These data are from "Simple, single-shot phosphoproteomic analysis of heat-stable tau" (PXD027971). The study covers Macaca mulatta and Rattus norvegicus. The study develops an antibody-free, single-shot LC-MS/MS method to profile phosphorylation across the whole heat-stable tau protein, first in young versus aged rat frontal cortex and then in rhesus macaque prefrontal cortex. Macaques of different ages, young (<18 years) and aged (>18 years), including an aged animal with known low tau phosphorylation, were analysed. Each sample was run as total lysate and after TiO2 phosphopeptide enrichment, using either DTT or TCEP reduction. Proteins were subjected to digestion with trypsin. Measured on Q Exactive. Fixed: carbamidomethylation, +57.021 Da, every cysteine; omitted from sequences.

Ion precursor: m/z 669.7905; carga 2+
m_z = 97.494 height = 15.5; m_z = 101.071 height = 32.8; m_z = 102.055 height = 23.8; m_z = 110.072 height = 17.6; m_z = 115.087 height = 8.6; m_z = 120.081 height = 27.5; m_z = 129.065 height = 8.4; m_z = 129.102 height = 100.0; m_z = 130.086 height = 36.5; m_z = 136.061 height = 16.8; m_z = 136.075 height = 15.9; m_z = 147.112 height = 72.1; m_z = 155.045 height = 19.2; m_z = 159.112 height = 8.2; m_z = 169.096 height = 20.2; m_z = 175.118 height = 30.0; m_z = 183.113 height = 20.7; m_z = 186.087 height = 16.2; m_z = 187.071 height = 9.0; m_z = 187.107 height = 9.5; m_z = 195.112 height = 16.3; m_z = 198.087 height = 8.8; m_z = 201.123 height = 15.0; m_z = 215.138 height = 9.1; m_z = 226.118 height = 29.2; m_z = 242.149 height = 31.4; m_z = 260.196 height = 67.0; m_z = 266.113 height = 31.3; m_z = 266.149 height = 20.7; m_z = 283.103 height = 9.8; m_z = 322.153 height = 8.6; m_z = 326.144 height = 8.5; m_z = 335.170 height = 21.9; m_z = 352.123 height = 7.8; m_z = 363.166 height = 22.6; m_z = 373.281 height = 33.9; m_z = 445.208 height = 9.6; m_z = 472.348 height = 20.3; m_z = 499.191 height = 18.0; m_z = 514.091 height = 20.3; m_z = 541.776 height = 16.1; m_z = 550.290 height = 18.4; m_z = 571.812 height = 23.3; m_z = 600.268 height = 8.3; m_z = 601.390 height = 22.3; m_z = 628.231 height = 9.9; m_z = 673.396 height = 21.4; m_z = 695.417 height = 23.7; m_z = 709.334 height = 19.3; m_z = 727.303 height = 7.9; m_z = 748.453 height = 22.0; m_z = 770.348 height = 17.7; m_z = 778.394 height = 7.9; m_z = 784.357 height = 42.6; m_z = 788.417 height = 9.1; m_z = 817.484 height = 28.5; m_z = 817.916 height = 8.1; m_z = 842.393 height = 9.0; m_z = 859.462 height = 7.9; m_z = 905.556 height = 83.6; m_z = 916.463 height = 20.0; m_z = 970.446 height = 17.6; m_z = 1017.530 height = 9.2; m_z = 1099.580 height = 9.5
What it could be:
* AS(ph)GQS(ph)FEVILK	99%
Modified residues: phosphorylation on S2 and phosphorylation on S5
Molecular formula: C53H89N13O23P2
Theoretical neutral mass: 1337.5670 Da
Precursor mass error: -0.4 ppm
Intensity explained: 36%
Bond coverage: 6 of 10
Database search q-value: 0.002
Precursor neutral mass: 1337.566 Da
Order not fixed by the main ion series: A1-S5
Annotation: 147.112 (y1), 260.196 (y2), 373.281 (y3), 472.348 (y4), 601.390 (y5), 748.453 (y6), 129.102 (y1-18), 130.086 (y1-17), 817.484 (y7-98), 198.087 (b3-98), 326.144 (b4-98), 101.071 (imm Q), 102.055 (imm E), 120.081 (imm F)